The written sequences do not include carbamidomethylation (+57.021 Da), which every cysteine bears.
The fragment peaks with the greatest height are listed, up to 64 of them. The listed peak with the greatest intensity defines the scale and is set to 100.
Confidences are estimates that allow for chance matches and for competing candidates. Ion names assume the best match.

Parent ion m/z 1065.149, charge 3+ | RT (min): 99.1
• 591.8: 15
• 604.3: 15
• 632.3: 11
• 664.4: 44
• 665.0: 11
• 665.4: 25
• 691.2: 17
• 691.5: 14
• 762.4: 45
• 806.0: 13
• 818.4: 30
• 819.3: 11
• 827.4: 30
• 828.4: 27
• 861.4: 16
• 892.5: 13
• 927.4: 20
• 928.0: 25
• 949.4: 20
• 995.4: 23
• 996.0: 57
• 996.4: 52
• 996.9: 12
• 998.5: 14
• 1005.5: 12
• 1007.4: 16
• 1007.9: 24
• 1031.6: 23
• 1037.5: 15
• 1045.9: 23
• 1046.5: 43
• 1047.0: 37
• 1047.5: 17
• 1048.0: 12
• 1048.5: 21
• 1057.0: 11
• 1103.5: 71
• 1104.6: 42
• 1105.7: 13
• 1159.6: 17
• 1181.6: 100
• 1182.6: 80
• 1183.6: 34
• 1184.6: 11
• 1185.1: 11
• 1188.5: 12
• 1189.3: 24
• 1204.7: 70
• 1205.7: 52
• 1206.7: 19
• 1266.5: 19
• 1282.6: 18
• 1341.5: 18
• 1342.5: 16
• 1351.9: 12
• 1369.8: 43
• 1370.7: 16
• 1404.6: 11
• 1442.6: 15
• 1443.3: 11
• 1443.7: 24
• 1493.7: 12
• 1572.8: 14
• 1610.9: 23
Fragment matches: 664.4: y6; 827.4: y7 +Y; 1181.6: y10 +PEQ; 1341.5: y11 +C; 1442.6: y12 +T; 995.4: y17(2+); 1045.9: y18(2+) +T; 1188.5: y20(2+) +WV; 632.3: b5; 818.4: b7 +GE; 1103.5: b9 +WV; 1204.7: b10 +T; 927.4: b16(2+); 819.3: b7 13C; 1104.6: b9 13C; 1182.6: y10 13C; 1205.7: b10 13C; 1342.5: y11 13C
Proposed peptide: NKELFGEWVTPTGYETCPEQYPDAAYK
Match confidence: strong, 90%
Modifications: only the fixed ones | Formula: C145H205N33O47S | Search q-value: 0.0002 | Precursor neutral mass: 3192.425 Da | Order taken from the database: N1-F5, G6-E7, W8-V9, P11-E15, P18-Q20, P22-K27

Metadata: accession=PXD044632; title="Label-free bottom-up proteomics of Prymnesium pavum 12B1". organism=Prymnesium parvum. The sample: strain: 12B1; material: lyophilized cell pellet; extract: tryptic peptides (urea/SDS lysate). The proteins had been digested by trypsin. Fragment spectra were generated by CID and measured on Orbitrap Fusion. Fragments were measured at unit resolution, so match them within 0.5 m/z.